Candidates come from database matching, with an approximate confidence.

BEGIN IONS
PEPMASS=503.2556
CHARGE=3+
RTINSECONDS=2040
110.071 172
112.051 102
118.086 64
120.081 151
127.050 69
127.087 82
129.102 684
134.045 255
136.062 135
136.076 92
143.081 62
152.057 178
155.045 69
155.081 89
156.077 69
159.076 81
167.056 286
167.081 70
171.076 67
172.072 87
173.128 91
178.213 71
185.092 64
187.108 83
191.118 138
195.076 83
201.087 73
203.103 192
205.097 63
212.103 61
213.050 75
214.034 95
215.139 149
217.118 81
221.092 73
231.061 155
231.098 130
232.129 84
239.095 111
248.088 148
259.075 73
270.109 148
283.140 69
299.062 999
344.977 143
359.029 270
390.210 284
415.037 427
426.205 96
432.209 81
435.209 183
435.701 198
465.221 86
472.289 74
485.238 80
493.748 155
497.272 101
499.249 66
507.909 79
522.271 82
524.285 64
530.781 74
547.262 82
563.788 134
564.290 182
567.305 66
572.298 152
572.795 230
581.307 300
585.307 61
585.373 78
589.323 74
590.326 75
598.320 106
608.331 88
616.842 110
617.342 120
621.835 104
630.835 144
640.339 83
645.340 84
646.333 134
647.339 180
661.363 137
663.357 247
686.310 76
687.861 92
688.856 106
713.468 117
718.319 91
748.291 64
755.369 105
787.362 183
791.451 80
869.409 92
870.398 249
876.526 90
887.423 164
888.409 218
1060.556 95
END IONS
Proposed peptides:
- GNGVHVVKPGDTVND (secure)
Mods: none | Chemical formula: C63H102N20O23 | Monoisotopic mass: 1506.7427 Da | Backbone bonds with an ion: 10 of 14 | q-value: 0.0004 | Protein: Immunoglobulin G-binding protein A (spa, P38507) | Position in protein: 411-425 | Observed mass: 1506.745 Da | Order taken from the database: G1-N2, V4-H5, P9-D11
Assignments:
m/z 134.045: y_1
m/z 248.088: y_2
m/z 522.271: y_10(2+)
m/z 640.339: y_12(2+)
m/z 172.072: b_2
m/z 465.221: b_5
m/z 564.290: b_6
m/z 663.357: b_7
m/z 791.451: b_8
m/z 1060.556: b_11
m/z 530.781: b_11(2+)
m/z 581.307: b_12(2+)
m/z 630.835: b_13(2+)
m/z 687.861: b_14(2+)
m/z 231.061: y_2-17
m/z 155.045: b_2-17
m/z 547.262: b_6-17
m/z 646.333: b_7-17
m/z 572.298: b_12-18(2+)
m/z 572.795: b_12-17(2+)
m/z 621.835: b_13-18(2+)
m/z 270.109: internal PGD
m/z 110.071: imm(H)

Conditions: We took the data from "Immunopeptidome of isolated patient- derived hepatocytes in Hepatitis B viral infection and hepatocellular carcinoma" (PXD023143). Material from Homo sapiens was analysed. The sample: extract: HLA-I bound peptides (immunoprecipitation). Digestion: none; peptides measured without protease treatment. The spectra come from Orbitrap Fusion Lumos, and fragmentation was by HCD.